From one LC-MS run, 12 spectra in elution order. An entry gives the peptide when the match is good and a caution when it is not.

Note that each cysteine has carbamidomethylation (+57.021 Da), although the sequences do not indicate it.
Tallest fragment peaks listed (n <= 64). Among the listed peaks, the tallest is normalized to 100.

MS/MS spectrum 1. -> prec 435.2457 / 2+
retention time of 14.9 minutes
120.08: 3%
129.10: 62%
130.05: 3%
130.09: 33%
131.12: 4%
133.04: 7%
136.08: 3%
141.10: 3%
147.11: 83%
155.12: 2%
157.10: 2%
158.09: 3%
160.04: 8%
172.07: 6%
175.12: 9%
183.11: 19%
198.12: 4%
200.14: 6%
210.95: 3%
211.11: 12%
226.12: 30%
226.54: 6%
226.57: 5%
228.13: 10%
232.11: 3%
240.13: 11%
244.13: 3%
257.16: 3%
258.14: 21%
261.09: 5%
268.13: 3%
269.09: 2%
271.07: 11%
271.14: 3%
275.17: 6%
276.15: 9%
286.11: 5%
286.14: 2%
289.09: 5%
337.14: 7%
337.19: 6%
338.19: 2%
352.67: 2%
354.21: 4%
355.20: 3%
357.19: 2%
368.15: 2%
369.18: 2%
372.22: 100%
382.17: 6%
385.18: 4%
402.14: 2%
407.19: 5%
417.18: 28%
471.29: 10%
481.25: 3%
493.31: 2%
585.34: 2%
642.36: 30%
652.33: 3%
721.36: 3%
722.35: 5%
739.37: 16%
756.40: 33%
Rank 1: LNGNVPQK (confidence 0.99)
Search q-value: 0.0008
Assigned peaks:
y1 147.11
y2 275.17
y3 372.22
y4 471.29
y5 585.34
y6 642.36
y7 756.40
b2 228.13
y1-H2O 129.10
y1-NH3 130.09
y2-NH3 258.14
y3-H2O 354.21
y3-NH3 355.20
y7-NH3 739.37
b2-NH3 211.11
b3-NH3 268.13
b4-NH3 382.17
a2 200.14
a3 257.16
int. NG 172.07
int. PQ-CO 198.12
int. PQ 226.12
int. GNV 271.14
int. NGNV 385.18

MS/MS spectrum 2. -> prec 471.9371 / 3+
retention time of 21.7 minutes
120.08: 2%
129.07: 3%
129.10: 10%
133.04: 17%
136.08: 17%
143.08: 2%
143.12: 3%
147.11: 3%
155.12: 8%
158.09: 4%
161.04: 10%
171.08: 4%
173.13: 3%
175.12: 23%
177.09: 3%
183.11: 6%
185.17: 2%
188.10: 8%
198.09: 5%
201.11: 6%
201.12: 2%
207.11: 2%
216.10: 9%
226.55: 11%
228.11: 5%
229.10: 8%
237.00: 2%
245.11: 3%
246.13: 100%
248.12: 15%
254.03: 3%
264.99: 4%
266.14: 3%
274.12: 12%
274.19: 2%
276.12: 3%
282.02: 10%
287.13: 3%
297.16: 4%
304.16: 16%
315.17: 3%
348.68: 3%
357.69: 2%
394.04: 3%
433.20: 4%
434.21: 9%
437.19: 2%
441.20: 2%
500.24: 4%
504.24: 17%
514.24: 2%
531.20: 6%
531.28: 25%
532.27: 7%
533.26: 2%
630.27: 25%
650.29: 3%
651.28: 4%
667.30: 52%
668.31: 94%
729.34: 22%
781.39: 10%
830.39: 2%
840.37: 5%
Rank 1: HPQHLTVLVQNK (confidence 0.90)
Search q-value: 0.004
Assigned peaks:
y1 147.11
b4 500.24
b6++ 357.69
y1-H2O 129.10
b6-H2O++ 348.68

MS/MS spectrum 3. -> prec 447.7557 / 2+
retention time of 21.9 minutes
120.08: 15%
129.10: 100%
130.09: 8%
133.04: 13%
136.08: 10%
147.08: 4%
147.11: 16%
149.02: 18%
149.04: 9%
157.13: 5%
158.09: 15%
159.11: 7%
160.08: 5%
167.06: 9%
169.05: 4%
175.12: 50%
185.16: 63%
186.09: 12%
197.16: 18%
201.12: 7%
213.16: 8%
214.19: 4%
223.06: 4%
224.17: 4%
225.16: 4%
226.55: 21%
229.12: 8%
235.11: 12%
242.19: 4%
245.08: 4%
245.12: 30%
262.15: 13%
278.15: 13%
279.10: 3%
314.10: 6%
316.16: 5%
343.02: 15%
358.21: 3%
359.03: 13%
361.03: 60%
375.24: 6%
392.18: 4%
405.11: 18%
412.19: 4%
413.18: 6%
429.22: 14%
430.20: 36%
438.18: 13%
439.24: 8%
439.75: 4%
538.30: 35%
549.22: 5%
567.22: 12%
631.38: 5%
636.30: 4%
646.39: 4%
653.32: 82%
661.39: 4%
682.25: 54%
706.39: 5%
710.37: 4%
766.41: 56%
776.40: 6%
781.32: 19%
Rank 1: KIDYISR (confidence 0.99)
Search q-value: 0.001
Assigned peaks:
y1 175.12
y2 262.15
y3 375.24
y4 538.30
y5 653.32
y6 766.41
b2 242.19
y1-NH3 158.09
y2-NH3 245.12
y3-NH3 358.21
y5-NH3 636.30
b2-H2O 224.17
b2-NH3 225.16
a2 214.19
precursor-NH3++ 439.24
int. IDY 392.18
imm. Y 136.08

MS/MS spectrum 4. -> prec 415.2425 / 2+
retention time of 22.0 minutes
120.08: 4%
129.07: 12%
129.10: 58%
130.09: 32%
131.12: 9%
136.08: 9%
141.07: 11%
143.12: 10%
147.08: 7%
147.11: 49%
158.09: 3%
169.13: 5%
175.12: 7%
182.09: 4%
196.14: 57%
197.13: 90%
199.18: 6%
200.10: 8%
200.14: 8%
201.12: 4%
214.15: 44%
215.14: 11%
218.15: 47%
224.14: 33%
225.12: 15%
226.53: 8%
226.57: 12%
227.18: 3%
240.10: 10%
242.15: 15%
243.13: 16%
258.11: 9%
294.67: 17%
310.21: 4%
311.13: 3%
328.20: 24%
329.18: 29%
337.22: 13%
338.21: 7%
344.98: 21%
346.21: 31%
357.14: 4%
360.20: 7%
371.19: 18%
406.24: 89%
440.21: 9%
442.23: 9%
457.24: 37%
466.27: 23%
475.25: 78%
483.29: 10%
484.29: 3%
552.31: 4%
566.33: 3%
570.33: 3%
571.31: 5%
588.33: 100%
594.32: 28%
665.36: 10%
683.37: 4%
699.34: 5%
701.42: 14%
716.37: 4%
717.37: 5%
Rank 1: QLLEQAK (confidence 0.99)
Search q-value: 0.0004
Assigned peaks:
y1 147.11
y2 218.15
y3 346.21
y4 475.25
y5 588.33
y5++ 294.67
y6 701.42
b2 242.15
b6 683.37
y1-H2O 129.10
y1-NH3 130.09
y2-H2O 200.14
y2-NH3 201.12
y3-H2O 328.20
y3-NH3 329.18
y4-H2O 457.24
y5-H2O 570.33
y5-NH3 571.31
b2-H2O 224.14
b2-NH3 225.12
b3-H2O 337.22
b3-NH3 338.21
b4-H2O 466.27
b5-H2O 594.32
b6-H2O 665.36
a2 214.15
precursor-H2O++ 406.24
int. LL-CO 199.18
int. QA 200.10
int. LE-CO 215.14
int. LL 227.18
int. EQ-H2O 240.10
int. LE 243.13
int. EQ 258.11
int. LEQ 371.19
int. LEQA 442.23

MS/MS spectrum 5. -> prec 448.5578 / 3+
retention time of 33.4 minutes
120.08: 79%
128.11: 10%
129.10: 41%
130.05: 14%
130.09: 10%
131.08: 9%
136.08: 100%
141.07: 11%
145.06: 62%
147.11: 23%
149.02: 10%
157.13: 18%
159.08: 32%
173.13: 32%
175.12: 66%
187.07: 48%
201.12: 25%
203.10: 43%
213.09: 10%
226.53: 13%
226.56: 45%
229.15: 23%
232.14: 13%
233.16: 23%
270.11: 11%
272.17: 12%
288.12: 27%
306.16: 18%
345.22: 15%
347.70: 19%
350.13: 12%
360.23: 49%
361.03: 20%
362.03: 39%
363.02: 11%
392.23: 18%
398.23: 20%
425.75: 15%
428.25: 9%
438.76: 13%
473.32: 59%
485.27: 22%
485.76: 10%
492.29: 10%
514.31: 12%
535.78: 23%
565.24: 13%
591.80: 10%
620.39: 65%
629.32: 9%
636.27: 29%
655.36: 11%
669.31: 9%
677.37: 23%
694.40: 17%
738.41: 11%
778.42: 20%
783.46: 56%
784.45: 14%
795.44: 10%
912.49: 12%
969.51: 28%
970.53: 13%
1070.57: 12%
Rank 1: SGETGEYFIGRK (confidence 0.99)
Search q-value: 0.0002
Assigned peaks:
y1 147.11
y3 360.23
y4 473.32
y5 620.39
y6++ 392.23
y7 912.49
y8 969.51
y8++ 485.27
y9 1070.57
y9++ 535.78
b2 145.06
y1-H2O 129.10
y1-NH3 130.09
y10-NH3++ 591.80
int. TG-CO 131.08
int. TG-H2O 141.07
int. TG 159.08
int. GE 187.07
int. GET-H2O 270.11
int. GET 288.12
int. GEY 350.13
imm. F 120.08
imm. Y 136.08

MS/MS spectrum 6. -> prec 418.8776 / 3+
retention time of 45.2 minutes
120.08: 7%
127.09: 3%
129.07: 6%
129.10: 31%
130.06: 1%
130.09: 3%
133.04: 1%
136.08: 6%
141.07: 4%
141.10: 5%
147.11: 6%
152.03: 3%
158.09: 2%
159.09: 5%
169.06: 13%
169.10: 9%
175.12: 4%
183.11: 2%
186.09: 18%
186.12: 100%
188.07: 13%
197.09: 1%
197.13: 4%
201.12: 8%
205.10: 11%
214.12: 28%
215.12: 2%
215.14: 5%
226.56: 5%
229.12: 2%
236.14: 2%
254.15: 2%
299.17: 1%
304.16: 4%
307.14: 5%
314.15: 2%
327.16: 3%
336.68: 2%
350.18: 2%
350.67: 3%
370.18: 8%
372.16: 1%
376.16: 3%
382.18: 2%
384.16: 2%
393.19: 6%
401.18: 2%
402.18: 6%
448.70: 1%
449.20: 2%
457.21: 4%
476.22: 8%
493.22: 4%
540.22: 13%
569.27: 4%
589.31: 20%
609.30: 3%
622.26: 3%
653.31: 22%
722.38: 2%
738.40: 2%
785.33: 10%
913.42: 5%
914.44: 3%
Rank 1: VEIKYEWCK (confidence 0.90)
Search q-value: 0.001
Assigned peaks:
y1 147.11
y2 307.14
y3 493.22
y4 622.26
y5 785.33
y6 913.42
y6++ 457.21
b2 229.12
y1-H2O 129.10
y1-NH3 130.09
y6-NH3++ 448.70
y8-H2O++ 569.27
a2 201.12
imm. C(cam) 133.04
imm. Y 136.08
imm. W 159.09

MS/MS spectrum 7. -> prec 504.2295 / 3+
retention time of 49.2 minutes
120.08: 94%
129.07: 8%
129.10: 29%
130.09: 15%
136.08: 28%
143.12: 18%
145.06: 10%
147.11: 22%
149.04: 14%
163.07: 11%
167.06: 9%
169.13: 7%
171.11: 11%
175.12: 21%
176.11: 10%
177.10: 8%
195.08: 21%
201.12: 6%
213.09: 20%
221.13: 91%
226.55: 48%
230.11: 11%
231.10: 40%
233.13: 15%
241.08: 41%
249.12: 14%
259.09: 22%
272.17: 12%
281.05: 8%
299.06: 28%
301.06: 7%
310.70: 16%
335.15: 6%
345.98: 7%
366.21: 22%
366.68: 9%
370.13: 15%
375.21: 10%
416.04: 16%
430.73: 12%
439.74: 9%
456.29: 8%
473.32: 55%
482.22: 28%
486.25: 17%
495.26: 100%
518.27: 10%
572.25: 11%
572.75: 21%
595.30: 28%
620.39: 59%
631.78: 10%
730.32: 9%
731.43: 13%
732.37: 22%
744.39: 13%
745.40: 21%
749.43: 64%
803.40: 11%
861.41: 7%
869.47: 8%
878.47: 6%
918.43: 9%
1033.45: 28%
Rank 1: TFTQDDAHIFCR (confidence 0.99)
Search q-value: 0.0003
Assigned peaks:
y1 175.12
y2 335.15
y3 482.22
y4 595.30
y5 732.37
y5++ 366.68
y6 803.40
y7 918.43
y8 1033.45
y10++ 631.78
b2 249.12
y9-H2O++ 572.25
y9-NH3++ 572.75
a2 221.13
imm. F 120.08

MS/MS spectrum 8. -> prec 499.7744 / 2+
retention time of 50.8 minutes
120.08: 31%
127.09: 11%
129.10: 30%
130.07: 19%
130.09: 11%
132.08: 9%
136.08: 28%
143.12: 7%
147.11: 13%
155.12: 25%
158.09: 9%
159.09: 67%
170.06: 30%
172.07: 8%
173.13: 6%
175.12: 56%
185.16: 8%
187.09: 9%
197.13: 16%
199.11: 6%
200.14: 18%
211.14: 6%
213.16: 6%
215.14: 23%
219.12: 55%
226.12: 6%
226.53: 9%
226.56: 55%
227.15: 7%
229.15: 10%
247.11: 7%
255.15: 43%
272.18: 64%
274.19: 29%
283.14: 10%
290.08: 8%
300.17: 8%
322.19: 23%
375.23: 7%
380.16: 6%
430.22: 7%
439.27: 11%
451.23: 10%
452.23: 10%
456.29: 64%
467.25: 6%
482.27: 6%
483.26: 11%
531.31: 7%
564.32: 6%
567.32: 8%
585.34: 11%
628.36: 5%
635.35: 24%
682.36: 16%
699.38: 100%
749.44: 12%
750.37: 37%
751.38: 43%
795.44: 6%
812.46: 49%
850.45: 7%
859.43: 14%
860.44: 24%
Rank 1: WLNEPIAR (confidence 0.99)
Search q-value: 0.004
Assigned peaks:
y1 175.12
y4 456.29
y5 585.34
y6 699.38
y7 812.46
b2 300.17
y1-NH3 158.09
y4-NH3 439.27
y5-H2O 567.32
y6-NH3 682.36
y7-NH3 795.44
a2 272.18
imm. W 159.09

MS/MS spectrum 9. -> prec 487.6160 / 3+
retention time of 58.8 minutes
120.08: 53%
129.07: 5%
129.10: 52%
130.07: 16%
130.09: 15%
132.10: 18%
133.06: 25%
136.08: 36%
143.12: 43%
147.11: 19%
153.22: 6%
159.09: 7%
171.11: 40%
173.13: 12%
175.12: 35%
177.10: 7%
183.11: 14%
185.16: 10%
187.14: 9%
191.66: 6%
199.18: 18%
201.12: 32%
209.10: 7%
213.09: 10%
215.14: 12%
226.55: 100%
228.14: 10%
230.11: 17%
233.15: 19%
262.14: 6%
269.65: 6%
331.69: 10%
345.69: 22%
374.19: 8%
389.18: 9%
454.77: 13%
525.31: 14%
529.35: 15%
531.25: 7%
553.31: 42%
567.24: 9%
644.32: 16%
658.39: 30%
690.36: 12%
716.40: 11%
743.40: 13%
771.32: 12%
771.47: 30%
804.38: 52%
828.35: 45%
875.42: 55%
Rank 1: RDLPAHLEQLLR (confidence 0.90)
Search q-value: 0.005
Assigned peaks:
y1 175.12
y4 529.35
y5 658.39
y6 771.47
y7++ 454.77
b5 553.31
b6 690.36
b6++ 345.69
a5 525.31

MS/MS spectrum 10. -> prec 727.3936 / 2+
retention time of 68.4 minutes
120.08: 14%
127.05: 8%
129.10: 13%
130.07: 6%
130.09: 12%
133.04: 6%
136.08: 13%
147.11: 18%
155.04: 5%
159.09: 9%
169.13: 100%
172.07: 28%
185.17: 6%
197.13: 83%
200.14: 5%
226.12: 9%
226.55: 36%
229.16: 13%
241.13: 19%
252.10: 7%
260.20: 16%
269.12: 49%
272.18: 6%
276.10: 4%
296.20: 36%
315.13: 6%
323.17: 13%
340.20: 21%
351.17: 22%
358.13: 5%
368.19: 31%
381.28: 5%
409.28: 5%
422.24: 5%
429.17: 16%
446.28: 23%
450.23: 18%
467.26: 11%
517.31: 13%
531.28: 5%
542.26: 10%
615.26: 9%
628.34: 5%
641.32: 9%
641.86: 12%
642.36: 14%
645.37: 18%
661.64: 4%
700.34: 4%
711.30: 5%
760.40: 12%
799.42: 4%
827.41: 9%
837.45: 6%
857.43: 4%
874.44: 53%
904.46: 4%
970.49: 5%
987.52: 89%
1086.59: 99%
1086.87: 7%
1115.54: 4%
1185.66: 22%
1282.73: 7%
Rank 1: GNPVVINDQAWIK (confidence 0.99)
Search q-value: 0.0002
Assigned peaks:
y1 147.11
y2 260.20
y3 446.28
y4 517.31
y5 645.37
y6 760.40
y7 874.44
y8 987.52
y9 1086.59
y10 1185.66
y11 1282.73
y11++ 641.86
b2 172.07
b3 269.12
b4 368.19
b5 467.26
y1-H2O 129.10
y1-NH3 130.09
y5-NH3 628.34
b2-NH3 155.04
b3-NH3 252.10
b4-NH3 351.17
b5-NH3 450.23
a3 241.13
a4 340.20
int. PV-CO 169.13
int. PV 197.13
int. PVV 296.20
int. DQA 315.13
int. NDQ 358.13
int. PVVI 409.28
int. NDQA 429.17
imm. W 159.09
y11++ 13C 642.36

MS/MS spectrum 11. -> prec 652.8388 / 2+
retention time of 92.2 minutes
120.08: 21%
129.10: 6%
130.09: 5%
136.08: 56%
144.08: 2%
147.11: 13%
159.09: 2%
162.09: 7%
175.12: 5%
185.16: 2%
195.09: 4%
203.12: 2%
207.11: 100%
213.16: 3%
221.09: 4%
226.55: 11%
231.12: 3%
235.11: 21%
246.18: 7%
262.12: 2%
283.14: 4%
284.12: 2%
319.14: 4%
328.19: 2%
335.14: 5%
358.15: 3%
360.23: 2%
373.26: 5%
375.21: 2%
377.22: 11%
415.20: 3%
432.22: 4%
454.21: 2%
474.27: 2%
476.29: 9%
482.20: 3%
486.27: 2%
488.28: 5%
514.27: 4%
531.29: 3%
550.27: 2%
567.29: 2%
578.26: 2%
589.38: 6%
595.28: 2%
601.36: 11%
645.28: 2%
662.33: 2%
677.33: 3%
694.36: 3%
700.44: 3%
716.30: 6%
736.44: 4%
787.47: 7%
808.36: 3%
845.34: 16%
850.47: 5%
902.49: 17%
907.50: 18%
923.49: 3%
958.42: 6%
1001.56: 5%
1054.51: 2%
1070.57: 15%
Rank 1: SFYGNFLVMVK (confidence 0.99)
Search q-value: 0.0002
Assigned peaks:
y1 147.11
y2 246.18
y3 377.22
y4 476.29
y5 589.38
y6 736.44
y8 907.50
y9 1070.57
b2 235.11
b6 716.30
y1-H2O 129.10
y1-NH3 130.09
a2 207.11
int. LV-CO 185.16
int. VM-CO 203.12
int. LV 213.16
int. YG 221.09
int. VM 231.12
int. NF 262.12
int. GNF 319.14
int. YGN 335.14
int. FLV 360.23
int. GNFL 432.22
int. NFLV 474.27
int. FYGN 482.20
imm. F 120.08
imm. Y 136.08

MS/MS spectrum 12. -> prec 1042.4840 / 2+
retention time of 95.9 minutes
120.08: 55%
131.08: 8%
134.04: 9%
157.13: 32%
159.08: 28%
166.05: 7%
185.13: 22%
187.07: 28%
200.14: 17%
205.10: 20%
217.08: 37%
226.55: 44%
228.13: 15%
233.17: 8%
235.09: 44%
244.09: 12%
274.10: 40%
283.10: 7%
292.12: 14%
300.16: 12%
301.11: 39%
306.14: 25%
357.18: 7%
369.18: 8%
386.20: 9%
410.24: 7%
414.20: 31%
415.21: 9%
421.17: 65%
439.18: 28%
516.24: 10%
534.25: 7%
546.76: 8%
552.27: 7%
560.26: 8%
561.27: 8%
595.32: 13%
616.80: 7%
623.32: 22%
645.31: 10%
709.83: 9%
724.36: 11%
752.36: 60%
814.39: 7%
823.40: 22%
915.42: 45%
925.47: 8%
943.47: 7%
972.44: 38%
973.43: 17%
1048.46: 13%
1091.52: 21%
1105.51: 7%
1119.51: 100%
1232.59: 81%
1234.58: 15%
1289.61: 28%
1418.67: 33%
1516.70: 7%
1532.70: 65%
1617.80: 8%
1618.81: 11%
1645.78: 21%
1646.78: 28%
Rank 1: unidentified

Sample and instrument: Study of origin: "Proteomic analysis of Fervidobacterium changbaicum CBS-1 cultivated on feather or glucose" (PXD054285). The sample comes from Fervidobacterium changbaicum. The sample: strain: CBS-1; genome: CP026721. Cleavage enzyme: trypsin. Measured on Orbitrap Exploris 480.